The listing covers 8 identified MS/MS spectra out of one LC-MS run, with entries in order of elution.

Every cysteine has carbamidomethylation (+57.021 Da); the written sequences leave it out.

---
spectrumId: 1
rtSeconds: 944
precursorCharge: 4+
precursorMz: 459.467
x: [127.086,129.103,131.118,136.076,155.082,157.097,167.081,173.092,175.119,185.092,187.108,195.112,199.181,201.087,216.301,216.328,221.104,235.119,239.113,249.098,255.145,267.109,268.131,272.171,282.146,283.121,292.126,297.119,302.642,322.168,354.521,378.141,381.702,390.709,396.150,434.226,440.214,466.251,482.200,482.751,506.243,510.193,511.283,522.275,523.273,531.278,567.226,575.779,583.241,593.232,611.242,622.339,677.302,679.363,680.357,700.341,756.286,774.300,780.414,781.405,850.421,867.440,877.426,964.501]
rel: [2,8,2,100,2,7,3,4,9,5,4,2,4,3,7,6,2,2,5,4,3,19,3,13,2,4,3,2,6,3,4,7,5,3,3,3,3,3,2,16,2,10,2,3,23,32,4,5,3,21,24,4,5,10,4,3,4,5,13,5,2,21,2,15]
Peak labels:
y1: 175.119
y2: 272.171
y4: 466.251
y5: 523.273
y6: 622.339
y7: 679.363
y8: 780.414
y8(2+): 390.709
y9: 867.440
y9(2+): 434.226
y10: 964.501
y10(2+): 482.751
y10(3+): 322.168
y11(2+): 531.278
y11(3+): 354.521
b2: 267.109
b3: 396.150
b4: 510.193
b5: 611.242
b6: 774.300
y2-17: 255.145
y5-17: 506.243
y8-18(2+): 381.702
y9-17: 850.421
y11-18(2+): 522.275
b2-18: 249.098
b3-18: 378.141
b5-18: 593.232
b5-18(2+): 297.119
b6-18: 756.286
a2: 239.113
a4: 482.200
int. GV-28: 129.103
int. GV: 157.097
int. PS-18: 167.081
int. PS: 185.092
int. PP: 195.112
int. HP: 235.119
int. PPS: 282.146
int. PPSTG: 440.214
Y immonium: 136.076
Proposed peptide: HEENTYPPSTGVGGHPR (firm, 99%)
Organism: Echinococcus multilocularis

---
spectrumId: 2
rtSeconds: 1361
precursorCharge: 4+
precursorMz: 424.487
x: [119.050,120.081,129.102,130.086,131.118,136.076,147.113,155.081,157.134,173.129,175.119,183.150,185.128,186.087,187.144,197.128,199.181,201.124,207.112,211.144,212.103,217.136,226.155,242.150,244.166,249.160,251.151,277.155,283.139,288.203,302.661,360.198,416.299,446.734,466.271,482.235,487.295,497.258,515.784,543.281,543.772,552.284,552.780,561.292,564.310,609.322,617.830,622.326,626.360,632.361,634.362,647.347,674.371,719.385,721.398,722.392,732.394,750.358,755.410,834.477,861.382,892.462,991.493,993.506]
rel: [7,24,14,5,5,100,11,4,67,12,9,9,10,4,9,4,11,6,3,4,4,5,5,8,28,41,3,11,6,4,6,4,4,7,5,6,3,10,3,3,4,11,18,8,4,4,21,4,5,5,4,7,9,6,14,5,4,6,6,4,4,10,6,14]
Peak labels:
y1: 147.113
y2: 244.166
y5: 626.360
y6: 755.410
y7: 892.462
y7(2+): 446.734
y8: 993.506
y8(2+): 497.258
y9(2+): 561.292
y10(2+): 617.830
y11(2+): 674.371
b2: 185.128
y1-18: 129.102
y1-17: 130.086
y2-18: 226.155
y9-18(2+): 552.284
y9-17(2+): 552.780
y10-17(2+): 609.322
a2: 157.134
int. IQ: 242.150
int. IY-28: 249.160
int. IY: 277.155
Y immonium: 136.076
Proposed peptide: AIYLIQTHERPEPK (firm, 99%)
Organism: Echinococcus multilocularis

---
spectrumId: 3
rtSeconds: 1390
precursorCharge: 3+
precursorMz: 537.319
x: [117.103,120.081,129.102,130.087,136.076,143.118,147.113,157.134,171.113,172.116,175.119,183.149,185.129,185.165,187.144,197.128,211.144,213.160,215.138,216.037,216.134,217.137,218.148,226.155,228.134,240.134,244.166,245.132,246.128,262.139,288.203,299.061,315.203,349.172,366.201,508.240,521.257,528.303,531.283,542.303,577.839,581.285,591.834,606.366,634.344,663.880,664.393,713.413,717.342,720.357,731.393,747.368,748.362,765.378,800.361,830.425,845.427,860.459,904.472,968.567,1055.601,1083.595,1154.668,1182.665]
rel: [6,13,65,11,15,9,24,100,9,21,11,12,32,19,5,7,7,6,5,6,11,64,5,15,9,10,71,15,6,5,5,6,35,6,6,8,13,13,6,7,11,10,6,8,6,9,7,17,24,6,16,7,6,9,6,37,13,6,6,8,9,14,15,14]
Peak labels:
y1: 147.113
y2: 244.166
y11(2+): 606.366
y12(2+): 663.880
y13(2+): 713.413
b2: 185.129
y1-18: 129.102
y1-17: 130.087
y2-18: 226.155
a2: 157.134
Y immonium: 136.076
Proposed peptide: AIVDAGRKPPVYVPK (good, 90%)
Organism: Echinococcus multilocularis

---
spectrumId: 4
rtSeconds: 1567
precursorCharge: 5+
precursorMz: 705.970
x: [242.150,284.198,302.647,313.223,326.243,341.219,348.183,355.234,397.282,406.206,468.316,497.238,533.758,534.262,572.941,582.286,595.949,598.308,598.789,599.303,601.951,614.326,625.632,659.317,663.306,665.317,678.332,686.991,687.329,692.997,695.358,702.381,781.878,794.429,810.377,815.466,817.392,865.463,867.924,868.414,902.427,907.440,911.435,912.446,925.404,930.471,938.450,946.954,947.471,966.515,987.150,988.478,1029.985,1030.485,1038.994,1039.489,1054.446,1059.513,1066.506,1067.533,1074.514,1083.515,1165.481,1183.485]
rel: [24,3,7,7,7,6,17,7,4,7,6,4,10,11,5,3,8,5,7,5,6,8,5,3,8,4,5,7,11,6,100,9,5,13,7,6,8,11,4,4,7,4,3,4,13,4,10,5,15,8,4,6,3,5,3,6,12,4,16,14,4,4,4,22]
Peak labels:
y5: 598.308
y6: 695.358
y6(2+): 348.183
y7: 794.429
y8: 865.463
y9: 966.515
y20(2+): 947.471
y30(3+): 987.150
y33(3+): 1067.533
b3: 326.243
b4: 397.282
b5: 468.316
y6-17: 678.332
int. VAA: 242.150
int. LVA: 284.198
int. VAAV: 341.219
int. LVAA: 355.234
int. PPSASG: 497.238
Proposed peptide: LLVAAVPPSTPHSPHQPPSASGATSATTAVPSAQHR (good, 90%)
Organism: Echinococcus multilocularis
Likely interfering peptide: LLEEDFEQSSGR (2+), giving y4 406.206, y5 534.262, y6 663.306, y7 810.377, y8 925.404, y9 1054.446, y10 1183.485

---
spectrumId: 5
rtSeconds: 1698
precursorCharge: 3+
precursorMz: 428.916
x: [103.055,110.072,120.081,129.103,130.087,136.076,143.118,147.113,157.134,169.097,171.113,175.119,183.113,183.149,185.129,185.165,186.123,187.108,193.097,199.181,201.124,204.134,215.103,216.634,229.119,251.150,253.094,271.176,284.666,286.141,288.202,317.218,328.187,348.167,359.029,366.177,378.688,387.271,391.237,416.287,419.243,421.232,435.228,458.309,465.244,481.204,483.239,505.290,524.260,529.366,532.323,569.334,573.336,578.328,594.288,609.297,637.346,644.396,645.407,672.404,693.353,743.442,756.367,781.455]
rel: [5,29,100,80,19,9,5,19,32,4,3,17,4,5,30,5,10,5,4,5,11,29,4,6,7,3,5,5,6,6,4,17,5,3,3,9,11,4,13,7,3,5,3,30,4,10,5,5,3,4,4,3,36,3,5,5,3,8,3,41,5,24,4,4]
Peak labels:
y1: 147.113
y2: 204.134
y3: 317.218
y4: 416.287
y5: 529.366
y6: 644.396
y7: 781.455
y7(2+): 391.237
y9(2+): 505.290
y10(2+): 569.334
b6: 756.367
b6(2+): 378.688
b7(2+): 435.228
y1-18: 129.103
y1-17: 130.087
y2-18: 186.123
y2-17: 187.108
int. DIV: 328.187
int. DLH: 366.177
int. HDIV: 465.244
int. DLHD: 481.204
H immonium: 110.072
F immonium: 120.081
Proposed peptide: FKDLHDIVLGK (firm, 99%)
Organism: Echinococcus multilocularis
Likely interfering peptide: LAVDAVLR (2+), giving y1 175.119, b2 185.129, y2 288.202, y3 387.271, y4 458.309, y5 573.336, y6 672.404, y7 743.442

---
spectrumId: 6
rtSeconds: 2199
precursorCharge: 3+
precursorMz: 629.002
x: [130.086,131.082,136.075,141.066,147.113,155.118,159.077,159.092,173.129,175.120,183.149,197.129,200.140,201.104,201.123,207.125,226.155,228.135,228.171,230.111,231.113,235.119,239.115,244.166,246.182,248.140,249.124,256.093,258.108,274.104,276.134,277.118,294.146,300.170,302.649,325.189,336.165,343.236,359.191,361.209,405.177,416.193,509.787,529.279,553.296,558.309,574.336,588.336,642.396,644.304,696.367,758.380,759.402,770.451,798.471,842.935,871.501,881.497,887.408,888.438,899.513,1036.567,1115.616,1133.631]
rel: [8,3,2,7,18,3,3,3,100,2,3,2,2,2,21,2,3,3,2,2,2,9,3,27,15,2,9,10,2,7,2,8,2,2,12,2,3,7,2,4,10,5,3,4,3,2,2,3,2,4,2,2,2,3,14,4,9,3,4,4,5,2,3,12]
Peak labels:
y1: 147.113
y2: 246.182
y3: 361.209
y5: 588.336
y7: 798.471
y8: 899.513
y9: 1036.567
y10: 1133.631
y14(2+): 842.935
b2: 201.123
y1-17: 130.086
y2-18: 228.171
y9-18(2+): 509.787
y10-18: 1115.616
y10-18(2+): 558.309
y12-17(2+): 696.367
a2: 173.129
int. IN-28: 200.140
int. PH-28: 207.125
int. IN: 228.135
int. PH: 235.119
int. HT: 239.115
int. QF-28: 248.140
int. FE-28: 249.124
int. EQ: 258.108
int. QF: 276.134
int. FE: 277.118
int. PIN: 325.189
int. PHT: 336.165
int. FEQ: 405.177
int. PINID: 553.296
Proposed peptide: TVFEQFPHTPINIDVK (firm, 99%)
Organism: Echinococcus multilocularis
Likely interfering peptide: GTDITQWIVPK (2+), giving b2 159.077, y2 244.166, b3 274.104, y3 343.236, y5 642.396, y6 770.451, y7 871.501

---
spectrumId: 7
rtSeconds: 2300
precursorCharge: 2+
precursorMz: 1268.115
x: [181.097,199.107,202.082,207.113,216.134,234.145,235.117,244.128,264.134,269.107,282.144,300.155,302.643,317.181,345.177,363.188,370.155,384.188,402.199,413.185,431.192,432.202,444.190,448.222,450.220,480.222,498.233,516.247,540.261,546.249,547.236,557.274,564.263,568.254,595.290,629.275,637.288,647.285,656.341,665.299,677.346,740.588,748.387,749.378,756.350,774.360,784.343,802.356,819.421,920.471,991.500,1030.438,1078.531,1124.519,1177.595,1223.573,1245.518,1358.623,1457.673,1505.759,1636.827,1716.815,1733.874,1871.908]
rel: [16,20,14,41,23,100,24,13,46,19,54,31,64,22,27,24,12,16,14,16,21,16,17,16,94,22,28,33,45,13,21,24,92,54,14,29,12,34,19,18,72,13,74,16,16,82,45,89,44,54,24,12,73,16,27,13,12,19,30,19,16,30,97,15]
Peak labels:
y2: 234.145
y3: 363.188
y4: 450.220
y5: 564.263
y6: 677.346
y7: 748.387
y8: 819.421
y9: 920.471
y10: 991.500
y11: 1078.531
y12: 1177.595
y15: 1505.759
y16: 1636.827
y17: 1733.874
b6: 665.299
b7: 802.356
b9: 1030.438
b11: 1245.518
b12: 1358.623
b13: 1457.673
b16: 1716.815
y2-18: 216.134
y3-18: 345.177
y4-18: 432.202
y5-18: 546.249
y5-17: 547.236
b5-18: 516.247
b6-18: 647.285
b7-18: 784.343
a2: 207.113
a7: 774.360
int. PT-18: 181.097
int. PT: 199.107
int. NS: 202.082
int. HP: 235.117
int. ATA: 244.128
int. MH: 269.107
int. PTT-18: 282.144
int. PTT: 300.155
int. TMH: 370.155
int. PMSQ: 444.190
int. PMSQL: 557.274
int. PTTMH: 568.254
int. PMSQLV: 656.341
Proposed peptide: SFPTTMHPMSQLVSATAALNSESK (firm, 99%)
Organism: Echinococcus multilocularis

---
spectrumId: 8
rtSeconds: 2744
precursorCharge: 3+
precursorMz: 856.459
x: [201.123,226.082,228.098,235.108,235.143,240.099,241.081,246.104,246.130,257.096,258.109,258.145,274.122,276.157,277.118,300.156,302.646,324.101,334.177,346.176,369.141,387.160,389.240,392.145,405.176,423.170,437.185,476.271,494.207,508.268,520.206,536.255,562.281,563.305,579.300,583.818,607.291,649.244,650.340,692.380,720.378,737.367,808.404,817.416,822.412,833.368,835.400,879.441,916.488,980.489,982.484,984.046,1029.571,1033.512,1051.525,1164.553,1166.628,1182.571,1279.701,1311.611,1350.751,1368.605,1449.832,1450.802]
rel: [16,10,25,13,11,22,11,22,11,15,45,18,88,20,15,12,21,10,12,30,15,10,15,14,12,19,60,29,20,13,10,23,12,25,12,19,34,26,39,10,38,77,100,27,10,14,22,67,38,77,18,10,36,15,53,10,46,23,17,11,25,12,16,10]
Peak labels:
y7: 817.416
y8: 916.488
y9: 1029.571
y10: 1166.628
y10(2+): 583.818
y11: 1279.701
y12: 1350.751
y13: 1449.832
y17(2+): 984.046
b3: 246.104
b3-18: 228.098
Proposed peptide: TGSLNQEQFIVAIHLVNEQIASR (good, 90%)
Organism: Echinococcus multilocularis

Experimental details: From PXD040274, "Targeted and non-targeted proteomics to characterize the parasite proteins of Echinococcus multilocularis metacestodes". The sample material stems from Echinococcus multilocularis. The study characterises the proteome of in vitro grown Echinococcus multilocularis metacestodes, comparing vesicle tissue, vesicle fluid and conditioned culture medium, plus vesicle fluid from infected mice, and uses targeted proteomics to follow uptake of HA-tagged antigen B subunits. Experimental condition: material: metacestode vesicle tissue; method: nanoLC C18, Q Exactive, data-dependent label-free. Digested with trypsin. Fragmentation was carried out by HCD.